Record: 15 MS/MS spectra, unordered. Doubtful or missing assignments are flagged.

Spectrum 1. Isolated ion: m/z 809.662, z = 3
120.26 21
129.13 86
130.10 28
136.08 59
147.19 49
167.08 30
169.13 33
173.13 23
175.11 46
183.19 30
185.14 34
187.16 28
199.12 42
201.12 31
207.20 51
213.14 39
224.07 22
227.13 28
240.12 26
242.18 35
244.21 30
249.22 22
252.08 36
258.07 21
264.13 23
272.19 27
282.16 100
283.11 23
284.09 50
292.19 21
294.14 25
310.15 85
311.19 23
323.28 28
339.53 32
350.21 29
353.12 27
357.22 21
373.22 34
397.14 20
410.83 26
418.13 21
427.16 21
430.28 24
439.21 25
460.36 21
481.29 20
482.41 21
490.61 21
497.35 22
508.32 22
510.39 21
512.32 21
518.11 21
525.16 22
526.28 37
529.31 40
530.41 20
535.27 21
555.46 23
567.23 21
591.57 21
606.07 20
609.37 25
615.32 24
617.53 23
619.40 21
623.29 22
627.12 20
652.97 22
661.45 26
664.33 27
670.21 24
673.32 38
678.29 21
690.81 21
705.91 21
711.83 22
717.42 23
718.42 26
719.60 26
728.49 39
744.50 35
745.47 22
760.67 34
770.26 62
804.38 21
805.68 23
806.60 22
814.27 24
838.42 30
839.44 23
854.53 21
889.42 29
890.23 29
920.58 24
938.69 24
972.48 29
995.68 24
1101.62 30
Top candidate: DGS(ph)PDAPAT(ph)PEKEEVAFSEYK [high, 99%]
PTMs: phosphorylation on S3 and phosphorylation on T9; Molecular formula: C99H149N23O44P2; Matched intensity: 23%; Bond coverage: 13 of 20; Stretches of unproven order: D1-G2, S3-D5, A8-P10, E11-K12, E14-V15
Labelled peaks:
* 129.13 = y1-H2O
* 136.08 = imm. Y
* 147.19 = y1
* 173.13 = b2
* 242.18 = b3-H3PO4
* 292.19 = y2-H2O
* 310.15 = y2
* 439.21 = y3
* 526.28 = y4
* 535.27 = b10²⁺
* 623.29 = b6
* 673.32 = y5
* 728.49 = y12²⁺ or b13²⁺
* 744.50 = y6
* 854.53 = y14²⁺
* 938.69 = y16²⁺
* 972.48 = y8
* 1101.62 = y9

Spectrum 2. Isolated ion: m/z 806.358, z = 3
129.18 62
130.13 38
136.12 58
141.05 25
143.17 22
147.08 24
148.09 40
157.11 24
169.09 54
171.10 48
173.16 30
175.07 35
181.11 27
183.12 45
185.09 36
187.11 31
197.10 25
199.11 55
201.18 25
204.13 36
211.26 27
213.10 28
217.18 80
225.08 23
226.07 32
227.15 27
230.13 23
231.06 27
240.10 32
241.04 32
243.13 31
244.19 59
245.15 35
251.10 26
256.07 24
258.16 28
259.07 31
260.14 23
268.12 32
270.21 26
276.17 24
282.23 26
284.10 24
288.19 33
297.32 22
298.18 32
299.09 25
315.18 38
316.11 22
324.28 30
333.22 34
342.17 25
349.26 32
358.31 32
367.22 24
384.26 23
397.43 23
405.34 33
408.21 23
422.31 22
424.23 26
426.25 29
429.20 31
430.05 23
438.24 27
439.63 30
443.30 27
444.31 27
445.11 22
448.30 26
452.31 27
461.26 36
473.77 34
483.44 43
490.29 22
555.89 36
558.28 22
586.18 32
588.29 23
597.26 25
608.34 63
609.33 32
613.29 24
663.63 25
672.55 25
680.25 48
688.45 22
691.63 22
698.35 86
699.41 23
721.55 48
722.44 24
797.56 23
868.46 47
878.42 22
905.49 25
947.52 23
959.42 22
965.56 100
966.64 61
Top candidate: TPTEEGT(ph)PTSEQNPFLFQEGK [low, 55%]; TPTEEGTPTS(ph)EQNPFLFQEGK [very low, 25%]; TPTEEGTPT(ph)SEQNPFLFQEGK [very low, 10%]
Labelled peaks, assuming the first:
* 147.08 = y1
* 171.10 = a2
* 181.11 = b2-H2O
* 199.11 = b2
* 204.13 = y2
* 333.22 = y3
* 429.20 = b4
* 461.26 = y4
* 558.28 = b5
* 608.34 = y5
* 609.33 = y5 M+1
* 698.35 = b7-H3PO4
* 699.41 = b7-H3PO4 M+1
* 721.55 = y6
* 722.44 = y6 M+1
* 868.46 = y7
* 905.49 = b16²⁺
* 947.52 = y8-H2O
* 965.56 = y8
* 966.64 = y8 M+1

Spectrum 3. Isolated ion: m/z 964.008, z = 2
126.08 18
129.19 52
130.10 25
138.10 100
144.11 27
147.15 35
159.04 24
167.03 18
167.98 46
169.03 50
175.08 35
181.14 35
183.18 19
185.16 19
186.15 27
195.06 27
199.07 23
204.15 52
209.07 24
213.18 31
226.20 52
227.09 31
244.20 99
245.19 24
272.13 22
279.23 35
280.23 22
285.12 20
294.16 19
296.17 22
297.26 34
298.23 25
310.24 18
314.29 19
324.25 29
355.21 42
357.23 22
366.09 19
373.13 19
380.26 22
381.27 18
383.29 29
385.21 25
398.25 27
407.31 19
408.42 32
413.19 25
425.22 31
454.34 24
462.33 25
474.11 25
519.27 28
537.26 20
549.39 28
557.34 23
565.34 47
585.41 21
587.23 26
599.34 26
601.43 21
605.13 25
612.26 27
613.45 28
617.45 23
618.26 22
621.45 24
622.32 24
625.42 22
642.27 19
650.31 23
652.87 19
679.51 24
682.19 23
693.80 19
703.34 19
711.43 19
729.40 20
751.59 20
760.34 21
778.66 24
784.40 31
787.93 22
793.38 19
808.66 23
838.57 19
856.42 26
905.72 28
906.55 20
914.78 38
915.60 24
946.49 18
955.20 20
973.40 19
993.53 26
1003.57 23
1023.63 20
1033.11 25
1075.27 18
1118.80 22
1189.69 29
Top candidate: unassigned

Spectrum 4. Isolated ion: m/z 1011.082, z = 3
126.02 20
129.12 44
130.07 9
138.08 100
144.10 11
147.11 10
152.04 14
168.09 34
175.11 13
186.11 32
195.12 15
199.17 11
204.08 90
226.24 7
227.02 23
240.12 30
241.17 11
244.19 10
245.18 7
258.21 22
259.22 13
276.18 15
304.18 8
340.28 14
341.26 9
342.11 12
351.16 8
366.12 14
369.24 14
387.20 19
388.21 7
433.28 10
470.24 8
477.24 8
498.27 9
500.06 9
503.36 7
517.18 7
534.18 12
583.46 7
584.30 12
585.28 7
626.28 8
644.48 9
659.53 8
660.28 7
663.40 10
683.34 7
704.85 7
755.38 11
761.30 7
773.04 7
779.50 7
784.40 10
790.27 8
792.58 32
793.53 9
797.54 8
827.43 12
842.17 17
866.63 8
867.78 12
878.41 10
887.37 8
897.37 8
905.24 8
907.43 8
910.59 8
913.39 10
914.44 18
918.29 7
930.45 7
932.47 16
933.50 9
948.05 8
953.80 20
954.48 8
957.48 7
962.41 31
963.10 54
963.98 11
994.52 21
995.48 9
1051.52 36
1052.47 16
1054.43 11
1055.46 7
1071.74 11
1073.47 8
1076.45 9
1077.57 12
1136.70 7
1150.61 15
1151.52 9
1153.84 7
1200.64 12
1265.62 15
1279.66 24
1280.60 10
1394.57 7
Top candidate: EKEEKES(ph)DDKPEIEDVGSDEEEEEK [high, 99%]
PTMs: phosphorylation on S7; Molecular formula: C119H188N29O61P; Matched intensity: 28%; Bond coverage: 13 of 24; Stretches of unproven order: E1-K2, E3-K5, E6-K10, P11-I13
Labelled peaks:
* 129.12 = y1-H2O
* 147.11 = y1
* 258.21 = b2
* 276.18 = y2
* 369.24 = b3-H2O
* 644.48 = b5
* 663.40 = y5
* 755.38 = b6-H2O
* 792.58 = y6
* 793.53 = y6 M+1
* 867.78 = y15²⁺
* 907.43 = y7
* 932.47 = b15-H2O²⁺
* 957.48 = b8-H3PO4
* 962.41 = b24³⁺ or y24-H2O³⁺
* 994.52 = y8
* 995.48 = y8 M+1
* 1051.52 = y9
* 1052.47 = y9 M+1
* 1071.74 = b19-H3PO4²⁺
* 1150.61 = y10
* 1151.52 = y10 M+1
* 1200.64 = b10-H3PO4 or b21-H3PO4²⁺
* 1265.62 = y11
* 1394.57 = y12

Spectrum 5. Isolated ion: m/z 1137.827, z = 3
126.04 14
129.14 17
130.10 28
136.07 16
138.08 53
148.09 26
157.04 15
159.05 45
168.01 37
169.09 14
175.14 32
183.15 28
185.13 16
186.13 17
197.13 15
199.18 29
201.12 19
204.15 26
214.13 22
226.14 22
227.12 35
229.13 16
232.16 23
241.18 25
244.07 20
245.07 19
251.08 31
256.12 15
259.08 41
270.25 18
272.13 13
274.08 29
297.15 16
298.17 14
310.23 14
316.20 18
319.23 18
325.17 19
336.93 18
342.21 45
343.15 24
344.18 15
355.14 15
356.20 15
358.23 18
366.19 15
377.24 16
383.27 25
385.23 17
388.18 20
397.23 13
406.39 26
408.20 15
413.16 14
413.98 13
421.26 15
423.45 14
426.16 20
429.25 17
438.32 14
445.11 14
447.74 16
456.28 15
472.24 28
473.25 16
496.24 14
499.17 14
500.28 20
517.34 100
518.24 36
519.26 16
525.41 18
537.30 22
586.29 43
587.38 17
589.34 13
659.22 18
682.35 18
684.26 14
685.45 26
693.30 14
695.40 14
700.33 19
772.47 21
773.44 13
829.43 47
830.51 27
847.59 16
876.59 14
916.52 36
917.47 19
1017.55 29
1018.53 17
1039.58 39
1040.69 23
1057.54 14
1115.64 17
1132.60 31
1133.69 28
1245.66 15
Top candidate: no reliable match

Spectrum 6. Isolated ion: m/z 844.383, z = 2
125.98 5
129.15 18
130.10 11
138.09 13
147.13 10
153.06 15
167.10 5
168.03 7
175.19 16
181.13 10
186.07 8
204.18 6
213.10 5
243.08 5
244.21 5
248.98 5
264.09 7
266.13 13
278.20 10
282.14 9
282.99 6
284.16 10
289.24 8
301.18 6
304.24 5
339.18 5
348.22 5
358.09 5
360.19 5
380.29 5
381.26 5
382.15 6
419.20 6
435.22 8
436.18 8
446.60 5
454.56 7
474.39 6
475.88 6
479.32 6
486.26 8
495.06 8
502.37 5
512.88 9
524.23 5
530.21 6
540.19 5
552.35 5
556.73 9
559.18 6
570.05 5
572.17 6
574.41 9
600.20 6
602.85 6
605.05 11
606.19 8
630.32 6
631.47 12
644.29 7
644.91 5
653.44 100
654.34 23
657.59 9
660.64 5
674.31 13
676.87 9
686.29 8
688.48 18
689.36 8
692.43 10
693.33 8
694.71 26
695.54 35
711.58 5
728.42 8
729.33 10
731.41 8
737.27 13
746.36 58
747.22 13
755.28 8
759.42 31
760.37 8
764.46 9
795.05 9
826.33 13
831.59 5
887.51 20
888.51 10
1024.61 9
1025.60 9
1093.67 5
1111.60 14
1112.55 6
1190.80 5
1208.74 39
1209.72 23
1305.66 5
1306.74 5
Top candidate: AET(ph)PPSHQAGTQLNR as its M+1 isotope [high, 99%]
PTMs: phosphorylation on T3; Molecular formula: C66H108N23O27P; Matched intensity: 37%; Bond coverage: 10 of 14; Stretches of unproven order: A1-T3, T11-L13
Labelled peaks:
* 175.19 = y1
* 284.16 = b3-H3PO4
* 289.24 = y2
* 380.29 = y7²⁺
* 381.26 = b4-H3PO4
* 382.15 = b3
* 479.32 = b4
* 512.88 = y9²⁺
* 605.05 = y11²⁺
* 631.47 = y5
* 653.44 = y12²⁺
* 688.48 = y6
* 689.36 = y6 M+1
* 759.42 = y7
* 760.37 = y7 M+1
* 795.05 = prec-H3PO4²⁺
* 887.51 = y8
* 888.51 = y8 M+1
* 1024.61 = y9
* 1093.67 = y10-H2O
* 1111.60 = y10
* 1112.55 = y10 M+1
* 1208.74 = y11
* 1209.72 = y11 M+1
* 1305.66 = y12

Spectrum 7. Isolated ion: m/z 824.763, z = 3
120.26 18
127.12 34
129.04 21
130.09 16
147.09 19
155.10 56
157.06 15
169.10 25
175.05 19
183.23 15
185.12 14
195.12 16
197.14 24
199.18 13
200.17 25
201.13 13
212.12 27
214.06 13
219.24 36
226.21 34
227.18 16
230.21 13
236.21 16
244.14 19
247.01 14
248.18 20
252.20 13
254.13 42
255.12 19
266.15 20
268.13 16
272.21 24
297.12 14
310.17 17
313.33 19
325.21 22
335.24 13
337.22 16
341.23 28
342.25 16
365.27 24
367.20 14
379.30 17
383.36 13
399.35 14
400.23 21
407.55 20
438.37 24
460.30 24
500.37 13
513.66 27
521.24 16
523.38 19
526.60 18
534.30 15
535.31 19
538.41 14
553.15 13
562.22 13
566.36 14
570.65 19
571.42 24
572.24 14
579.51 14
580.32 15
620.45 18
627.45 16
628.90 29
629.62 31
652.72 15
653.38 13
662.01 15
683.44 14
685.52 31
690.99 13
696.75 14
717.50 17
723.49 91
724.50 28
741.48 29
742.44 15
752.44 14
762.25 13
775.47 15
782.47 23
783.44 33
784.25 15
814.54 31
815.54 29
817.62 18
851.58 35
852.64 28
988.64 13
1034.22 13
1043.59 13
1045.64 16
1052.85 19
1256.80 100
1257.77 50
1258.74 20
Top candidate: GPVAQLSSS(ph)PVLPNGHQPLLQPR [medium, 80%]; GPVAQLSS(ph)SPVLPNGHQPLLQPR [very low, 10%]; GPVAQLS(ph)SSPVLPNGHQPLLQPR [very low, 10%]
Labelled peaks, assuming the first:
* 127.12 = a2
* 155.10 = b2
* 175.05 = y1
* 226.21 = a3
* 236.21 = b3-H2O
* 254.13 = b3
* 272.21 = y2
* 325.21 = b4
* 400.23 = y3
* 538.41 = a6
* 566.36 = b6
* 628.90 = y11²⁺
* 653.38 = b7
* 685.52 = y12²⁺
* 723.49 = y6
* 724.50 = y6 M+1
* 783.44 = y14²⁺
* 851.58 = y7
* 988.64 = y8
* 1045.64 = y9
* 1256.80 = y11
* 1257.77 = y11 M+1

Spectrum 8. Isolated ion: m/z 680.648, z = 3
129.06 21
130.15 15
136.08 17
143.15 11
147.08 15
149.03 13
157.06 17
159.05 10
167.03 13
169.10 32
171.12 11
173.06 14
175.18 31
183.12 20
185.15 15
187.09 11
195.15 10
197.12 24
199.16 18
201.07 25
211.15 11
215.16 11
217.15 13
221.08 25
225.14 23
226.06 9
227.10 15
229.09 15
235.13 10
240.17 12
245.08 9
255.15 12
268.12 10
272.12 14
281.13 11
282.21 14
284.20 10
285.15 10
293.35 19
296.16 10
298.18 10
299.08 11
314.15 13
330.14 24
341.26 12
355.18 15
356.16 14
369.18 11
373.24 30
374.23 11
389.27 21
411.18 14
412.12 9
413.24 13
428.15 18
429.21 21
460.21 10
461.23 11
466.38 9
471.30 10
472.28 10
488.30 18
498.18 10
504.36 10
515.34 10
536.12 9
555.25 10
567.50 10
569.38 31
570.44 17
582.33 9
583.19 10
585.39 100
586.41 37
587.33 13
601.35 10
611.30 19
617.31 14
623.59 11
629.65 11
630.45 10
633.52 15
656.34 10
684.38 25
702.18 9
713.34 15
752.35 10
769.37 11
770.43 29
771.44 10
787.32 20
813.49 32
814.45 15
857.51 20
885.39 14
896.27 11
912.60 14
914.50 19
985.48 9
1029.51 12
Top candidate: no peptide assigned

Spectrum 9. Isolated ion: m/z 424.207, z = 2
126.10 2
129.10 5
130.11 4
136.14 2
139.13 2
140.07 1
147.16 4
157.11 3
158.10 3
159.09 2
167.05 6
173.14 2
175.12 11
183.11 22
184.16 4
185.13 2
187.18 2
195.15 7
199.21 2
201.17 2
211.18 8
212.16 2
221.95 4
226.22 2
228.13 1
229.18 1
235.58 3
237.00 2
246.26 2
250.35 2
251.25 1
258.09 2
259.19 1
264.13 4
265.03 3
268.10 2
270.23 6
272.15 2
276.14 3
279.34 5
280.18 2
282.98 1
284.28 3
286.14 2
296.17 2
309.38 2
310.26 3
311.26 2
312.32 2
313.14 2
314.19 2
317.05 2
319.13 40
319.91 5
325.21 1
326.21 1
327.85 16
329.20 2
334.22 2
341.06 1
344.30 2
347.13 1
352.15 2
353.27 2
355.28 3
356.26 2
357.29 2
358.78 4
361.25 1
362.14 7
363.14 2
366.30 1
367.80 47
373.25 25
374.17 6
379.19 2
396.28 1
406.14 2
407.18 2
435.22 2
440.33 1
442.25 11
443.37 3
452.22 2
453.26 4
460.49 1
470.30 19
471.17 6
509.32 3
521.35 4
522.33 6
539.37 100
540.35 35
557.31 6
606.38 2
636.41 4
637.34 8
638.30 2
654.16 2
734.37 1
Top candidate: LPPS(ph)PTR [high, 98%]
PTMs: phosphorylation on S4; Molecular formula: C34H59N10O13P; Matched intensity: 53%; Bond coverage: 5 of 6; Stretches of unproven order: P3-S4
Labelled peaks:
* 157.11 = y1-H2O
* 158.10 = y1-NH3
* 175.12 = y1
* 183.11 = a2
* 211.18 = b2
* 276.14 = y2
* 319.13 = y5²⁺
* 355.28 = y3-H2O
* 367.80 = y6²⁺
* 373.25 = y3
* 374.17 = y3 M+1
* 442.25 = y4-H3PO4
* 443.37 = y4-H3PO4 M+1
* 522.33 = y4-H2O
* 539.37 = y5-H3PO4
* 636.41 = y6-H3PO4
* 637.34 = y5
* 638.30 = y5 M+1

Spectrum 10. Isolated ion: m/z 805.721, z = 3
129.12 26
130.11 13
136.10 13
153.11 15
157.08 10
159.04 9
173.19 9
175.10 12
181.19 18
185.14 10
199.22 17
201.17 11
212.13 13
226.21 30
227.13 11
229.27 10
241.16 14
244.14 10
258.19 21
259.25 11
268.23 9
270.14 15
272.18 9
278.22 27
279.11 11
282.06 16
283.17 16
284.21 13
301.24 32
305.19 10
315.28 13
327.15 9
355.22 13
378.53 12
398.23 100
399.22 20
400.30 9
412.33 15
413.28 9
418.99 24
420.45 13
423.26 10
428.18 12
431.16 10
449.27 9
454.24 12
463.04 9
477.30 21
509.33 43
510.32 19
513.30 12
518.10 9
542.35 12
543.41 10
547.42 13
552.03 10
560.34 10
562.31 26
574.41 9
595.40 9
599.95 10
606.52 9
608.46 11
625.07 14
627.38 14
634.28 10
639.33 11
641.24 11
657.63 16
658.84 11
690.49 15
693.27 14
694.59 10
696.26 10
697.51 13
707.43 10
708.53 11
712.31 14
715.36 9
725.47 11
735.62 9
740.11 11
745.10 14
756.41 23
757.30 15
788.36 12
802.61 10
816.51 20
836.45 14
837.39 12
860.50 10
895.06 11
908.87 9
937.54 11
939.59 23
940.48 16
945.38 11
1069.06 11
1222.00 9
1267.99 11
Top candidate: T(ph)PPQRPPPQGGPGQPQGMQPPGK as its M+1 isotope [fairly high, 90%]
PTMs: phosphorylation on T1; Molecular formula: C101H161N32O33PS; Matched intensity: 27%; Bond coverage: 3 of 22; Stretches of unproven order: T1-Q14, P15-Q19, P21-K23
Labelled peaks:
* 129.12 = y1-H2O
* 181.19 = b2-H3PO4
* 278.22 = b3-H3PO4
* 301.24 = y3
* 398.23 = y4
* 399.22 = y4 M+1
* 509.33 = y5-NH3
* 510.32 = y5-NH3 M+1
* 562.31 = b5-H3PO4
* 756.41 = b7-H3PO4
* 836.45 = b7-H2O
* 939.59 = y9
* 940.48 = y9 M+1

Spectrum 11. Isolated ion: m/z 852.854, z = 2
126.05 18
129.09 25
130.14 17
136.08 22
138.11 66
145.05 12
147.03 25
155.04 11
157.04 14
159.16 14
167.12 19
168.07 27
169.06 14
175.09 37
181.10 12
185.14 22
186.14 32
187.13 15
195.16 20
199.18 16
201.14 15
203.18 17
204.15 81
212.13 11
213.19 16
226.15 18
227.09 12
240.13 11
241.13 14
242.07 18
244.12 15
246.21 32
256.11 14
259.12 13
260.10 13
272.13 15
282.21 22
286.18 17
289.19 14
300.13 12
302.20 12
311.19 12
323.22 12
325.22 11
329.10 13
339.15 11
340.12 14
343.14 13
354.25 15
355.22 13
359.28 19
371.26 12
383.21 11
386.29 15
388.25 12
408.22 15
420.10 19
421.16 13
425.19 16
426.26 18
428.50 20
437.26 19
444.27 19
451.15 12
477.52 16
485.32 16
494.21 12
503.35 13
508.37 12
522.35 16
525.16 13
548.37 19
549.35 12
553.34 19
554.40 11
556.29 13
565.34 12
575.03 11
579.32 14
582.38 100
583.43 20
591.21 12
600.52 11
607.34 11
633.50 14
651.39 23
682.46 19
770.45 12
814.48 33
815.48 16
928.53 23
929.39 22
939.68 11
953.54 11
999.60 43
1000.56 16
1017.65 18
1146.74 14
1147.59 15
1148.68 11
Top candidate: SDGSNFANYS(ph)PPVNR [high, 99%]
PTMs: phosphorylation on S10; Molecular formula: C69H102N21O28P; Matched intensity: 27%; Bond coverage: 5 of 14; Stretches of unproven order: S1-D2, G3-S10, N14-R15
Labelled peaks:
* 136.08 = imm. Y
* 175.09 = y1 or a2
* 185.14 = b2-H2O
* 203.18 = b2
* 242.07 = b3-H2O
* 289.19 = y2
* 329.10 = b4-H2O
* 388.25 = y3
* 444.27 = b5-NH3
* 485.32 = y4
* 565.34 = y5-NH3
* 582.38 = y5
* 583.43 = y5 M+1
* 591.21 = b6-NH3
* 651.39 = y6-H3PO4
* 814.48 = y7-H3PO4
* 815.48 = y7-H3PO4 M+1
* 928.53 = y8-H3PO4
* 999.60 = y9-H3PO4
* 1000.56 = y9-H3PO4 M+1

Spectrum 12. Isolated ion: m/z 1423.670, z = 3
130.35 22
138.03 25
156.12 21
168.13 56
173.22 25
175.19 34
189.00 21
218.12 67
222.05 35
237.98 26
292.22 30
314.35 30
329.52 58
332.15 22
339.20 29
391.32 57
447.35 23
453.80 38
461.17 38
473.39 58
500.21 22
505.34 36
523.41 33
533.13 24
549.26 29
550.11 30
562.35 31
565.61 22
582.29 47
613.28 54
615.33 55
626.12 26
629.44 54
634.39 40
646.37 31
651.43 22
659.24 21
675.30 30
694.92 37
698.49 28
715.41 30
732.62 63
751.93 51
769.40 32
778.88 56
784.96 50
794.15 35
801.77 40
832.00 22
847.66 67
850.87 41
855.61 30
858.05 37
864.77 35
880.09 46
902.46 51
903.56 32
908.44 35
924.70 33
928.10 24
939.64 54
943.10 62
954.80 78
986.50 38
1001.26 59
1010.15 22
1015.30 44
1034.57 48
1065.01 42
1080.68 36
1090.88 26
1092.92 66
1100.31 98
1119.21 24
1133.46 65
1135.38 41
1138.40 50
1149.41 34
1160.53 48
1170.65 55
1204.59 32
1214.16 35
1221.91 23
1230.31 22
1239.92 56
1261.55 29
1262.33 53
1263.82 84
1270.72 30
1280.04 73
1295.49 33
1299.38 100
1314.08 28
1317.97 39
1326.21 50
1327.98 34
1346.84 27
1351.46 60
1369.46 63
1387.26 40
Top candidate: not identified

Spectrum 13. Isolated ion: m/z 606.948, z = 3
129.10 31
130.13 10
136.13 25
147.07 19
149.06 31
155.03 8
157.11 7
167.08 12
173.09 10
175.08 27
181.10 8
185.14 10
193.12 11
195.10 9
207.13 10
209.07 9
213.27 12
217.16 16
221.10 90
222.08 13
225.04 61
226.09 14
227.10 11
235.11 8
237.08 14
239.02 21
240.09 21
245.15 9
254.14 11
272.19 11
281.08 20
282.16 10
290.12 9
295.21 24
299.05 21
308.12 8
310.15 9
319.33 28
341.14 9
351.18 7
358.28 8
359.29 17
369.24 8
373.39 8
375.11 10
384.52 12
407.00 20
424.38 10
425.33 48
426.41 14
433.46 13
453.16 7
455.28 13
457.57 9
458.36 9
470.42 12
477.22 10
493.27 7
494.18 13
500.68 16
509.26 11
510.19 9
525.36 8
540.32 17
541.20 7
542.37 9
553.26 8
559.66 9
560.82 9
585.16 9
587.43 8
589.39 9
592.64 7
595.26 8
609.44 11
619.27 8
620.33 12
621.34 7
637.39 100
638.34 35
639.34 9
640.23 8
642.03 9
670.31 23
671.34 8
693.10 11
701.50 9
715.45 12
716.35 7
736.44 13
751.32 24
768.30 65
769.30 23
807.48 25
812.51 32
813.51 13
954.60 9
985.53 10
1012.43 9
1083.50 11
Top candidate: RNSDS(ph)AGPFAVPDHLR [medium, 75%]; RNS(ph)DSAGPFAVPDHLR [very low, 25%]
Labelled peaks, assuming the first:
* 129.10 = a1
* 136.13 = b2²⁺
* 157.11 = y1-H2O
* 175.08 = y1
* 254.14 = b2-NH3
* 341.14 = b3-NH3
* 351.18 = y9³⁺
* 358.28 = b3
* 425.33 = y3
* 426.41 = y3 M+1
* 433.46 = b8²⁺
* 493.27 = b10-H3PO4²⁺
* 540.32 = y4
* 541.20 = y4 M+1
* 542.37 = b10²⁺
* 620.33 = y5-NH3
* 637.39 = y5
* 638.34 = y5 M+1
* 670.31 = b7-H3PO4
* 671.34 = b7-H3PO4 M+1
* 736.44 = y6
* 751.32 = b7-NH3
* 768.30 = b7
* 769.30 = b7 M+1
* 807.48 = y7
* 954.60 = y8
* 1012.43 = b9
* 1083.50 = b10

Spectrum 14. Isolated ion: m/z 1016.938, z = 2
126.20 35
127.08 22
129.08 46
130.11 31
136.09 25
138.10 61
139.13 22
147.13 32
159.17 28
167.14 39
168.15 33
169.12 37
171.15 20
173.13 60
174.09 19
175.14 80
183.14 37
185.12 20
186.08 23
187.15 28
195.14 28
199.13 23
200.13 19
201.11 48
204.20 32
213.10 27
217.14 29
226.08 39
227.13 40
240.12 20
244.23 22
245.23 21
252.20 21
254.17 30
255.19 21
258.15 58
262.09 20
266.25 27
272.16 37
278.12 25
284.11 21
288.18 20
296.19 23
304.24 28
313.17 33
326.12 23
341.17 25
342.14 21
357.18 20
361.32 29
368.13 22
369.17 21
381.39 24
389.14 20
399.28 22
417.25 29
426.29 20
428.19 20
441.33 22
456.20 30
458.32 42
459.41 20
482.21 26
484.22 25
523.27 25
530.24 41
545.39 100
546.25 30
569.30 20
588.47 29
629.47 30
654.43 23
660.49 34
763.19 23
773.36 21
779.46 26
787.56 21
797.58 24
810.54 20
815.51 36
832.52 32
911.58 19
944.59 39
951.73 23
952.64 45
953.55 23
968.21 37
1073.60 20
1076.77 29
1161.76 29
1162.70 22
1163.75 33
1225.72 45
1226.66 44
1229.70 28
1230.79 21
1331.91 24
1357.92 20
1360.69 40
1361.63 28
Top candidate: GSMISVMS(ph)SEGNIDSPVSR [low, 55%]; GSMISVMSS(ph)EGNIDSPVSR [very low, 30%]; GSMIS(ph)VMSSEGNIDSPVSR [very low, 10%]
Labelled peaks, assuming the first:
* 175.14 = y1
* 244.23 = y2-H2O
* 258.15 = b3-H2O
* 262.09 = y2
* 361.32 = y3
* 389.14 = b4
* 441.33 = y4-NH3
* 458.32 = y4
* 545.39 = y5
* 546.25 = y5 M+1
* 660.49 = y6
* 773.36 = y7
* 779.46 = y14²⁺
* 944.59 = y9
* 968.21 = prec-H3PO4²⁺
* 1073.60 = y10
* 1229.70 = y12-H3PO4
* 1230.79 = y12-H3PO4 M+1
* 1360.69 = y13-H3PO4
* 1361.63 = y13-H3PO4 M+1

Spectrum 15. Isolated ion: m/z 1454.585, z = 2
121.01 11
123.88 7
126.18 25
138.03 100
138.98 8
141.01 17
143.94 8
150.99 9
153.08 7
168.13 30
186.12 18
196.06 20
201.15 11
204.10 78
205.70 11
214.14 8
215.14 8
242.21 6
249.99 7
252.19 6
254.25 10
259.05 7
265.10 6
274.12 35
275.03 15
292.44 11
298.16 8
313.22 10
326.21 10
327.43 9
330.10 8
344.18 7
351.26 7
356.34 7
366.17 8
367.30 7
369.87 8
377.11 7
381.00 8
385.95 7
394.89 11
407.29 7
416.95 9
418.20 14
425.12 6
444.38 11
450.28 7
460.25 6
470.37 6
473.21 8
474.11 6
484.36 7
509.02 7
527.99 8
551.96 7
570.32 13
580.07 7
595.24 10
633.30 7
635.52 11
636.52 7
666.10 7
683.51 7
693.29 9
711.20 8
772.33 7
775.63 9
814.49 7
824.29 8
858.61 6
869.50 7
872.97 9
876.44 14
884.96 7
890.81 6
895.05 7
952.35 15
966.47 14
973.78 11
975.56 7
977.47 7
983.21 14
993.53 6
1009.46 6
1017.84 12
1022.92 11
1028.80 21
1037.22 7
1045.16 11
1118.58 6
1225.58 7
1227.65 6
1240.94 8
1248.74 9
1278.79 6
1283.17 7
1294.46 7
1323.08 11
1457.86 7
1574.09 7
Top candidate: unknown

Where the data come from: The sample was sourced from Mus musculus. The mass spectrometer used for acquisition was Orbitrap Fusion Lumos. The fragment scans are low resolution (about ±0.5 m/z).